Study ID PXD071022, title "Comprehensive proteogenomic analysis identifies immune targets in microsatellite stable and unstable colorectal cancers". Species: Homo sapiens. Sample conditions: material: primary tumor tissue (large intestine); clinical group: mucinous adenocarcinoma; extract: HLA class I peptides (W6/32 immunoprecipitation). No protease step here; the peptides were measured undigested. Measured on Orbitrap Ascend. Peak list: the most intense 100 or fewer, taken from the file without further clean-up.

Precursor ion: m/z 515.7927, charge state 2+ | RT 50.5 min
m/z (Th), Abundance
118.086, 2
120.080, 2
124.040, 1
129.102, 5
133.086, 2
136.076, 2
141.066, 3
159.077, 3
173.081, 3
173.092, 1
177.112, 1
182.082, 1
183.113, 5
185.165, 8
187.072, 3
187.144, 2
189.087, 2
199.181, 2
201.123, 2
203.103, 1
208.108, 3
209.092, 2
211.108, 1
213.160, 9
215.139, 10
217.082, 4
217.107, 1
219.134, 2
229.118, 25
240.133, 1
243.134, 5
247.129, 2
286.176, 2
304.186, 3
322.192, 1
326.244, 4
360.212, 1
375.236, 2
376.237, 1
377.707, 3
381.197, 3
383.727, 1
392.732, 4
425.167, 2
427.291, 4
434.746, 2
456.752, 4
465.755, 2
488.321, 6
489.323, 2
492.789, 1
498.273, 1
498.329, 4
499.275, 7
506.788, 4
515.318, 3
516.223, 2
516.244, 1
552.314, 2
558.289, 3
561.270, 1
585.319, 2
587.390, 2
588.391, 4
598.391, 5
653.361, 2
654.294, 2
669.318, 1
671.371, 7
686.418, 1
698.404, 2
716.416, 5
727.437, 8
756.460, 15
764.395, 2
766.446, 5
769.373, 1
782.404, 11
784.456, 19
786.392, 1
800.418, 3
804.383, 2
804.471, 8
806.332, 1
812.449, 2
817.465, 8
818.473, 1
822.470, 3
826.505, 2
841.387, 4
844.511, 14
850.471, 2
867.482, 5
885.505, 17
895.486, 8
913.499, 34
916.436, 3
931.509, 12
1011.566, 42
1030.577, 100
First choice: GEKKDLLEV
Chance of being right: 0.99
Modifications: none
Molecular formula: C45H79N11O16
Precursor error: +0.2 ppm
Intensity explained: 50%
From protein: Leiomodin-1 (LMOD1, P29536)
Location: 490-498
Observed mass: 1029.571 Da
Stretches of unproven order: G1-E2, K4-D5
What each peak is:
ion	m/z
y1	118.086
a2	159.077
b2	187.072
y2-H2O	229.118
y2	247.129
y3	360.212
b7-H2O^2	383.727
b7^2	392.732
parent-H2O^2	506.788
b5	558.289
b6-H2O	653.361
b6	671.371
y6-H2O	698.404
y6	716.416
a7	756.460
b7-H2O	766.446
b7	784.456
y7-H2O	826.505
y7	844.511
a8	885.505
b8-H2O	895.486
b8	913.499
parent	1030.577